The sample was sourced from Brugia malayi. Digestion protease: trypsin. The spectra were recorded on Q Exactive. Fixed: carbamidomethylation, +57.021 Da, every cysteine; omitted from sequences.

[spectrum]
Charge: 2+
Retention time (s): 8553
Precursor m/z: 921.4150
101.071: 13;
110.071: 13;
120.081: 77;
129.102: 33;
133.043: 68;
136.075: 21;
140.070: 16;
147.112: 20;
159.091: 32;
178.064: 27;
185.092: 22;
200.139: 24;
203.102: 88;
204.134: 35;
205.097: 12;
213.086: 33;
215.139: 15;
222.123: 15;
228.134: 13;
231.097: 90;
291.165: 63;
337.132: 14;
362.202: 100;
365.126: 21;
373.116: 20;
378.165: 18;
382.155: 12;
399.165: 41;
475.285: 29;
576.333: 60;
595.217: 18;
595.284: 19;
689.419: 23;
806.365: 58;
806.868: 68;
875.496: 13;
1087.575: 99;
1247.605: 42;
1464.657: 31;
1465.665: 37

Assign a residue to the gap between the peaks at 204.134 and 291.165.
Peak-to-peak difference 87.031; matches serine (S), residue mass 87.032.

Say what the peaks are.
mz,ion
147.112,y1+
204.134,y2+
291.165,y3+
362.202,y4+
475.285,y5+
576.333,y6+
689.419,y7+
875.496,y8+
1087.575,y10+
1247.605,y11+
1464.657,y13+
806.365,y14++
231.097,b2+
378.165,b3+
595.217,b5+
129.102,y1-H2O+
213.086,b2-H2O+
203.102,a2+
205.097,internal FG
215.139,internal IT
365.126,internal FGC
373.116,internal CPD
399.165,internal PDW
120.081,imm(F)
133.043,imm(C(cam))
159.091,imm(W)
806.868,y14++ 13C
1465.665,y13+ 13C

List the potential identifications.
TEFGCCPDWITIASGK (confident)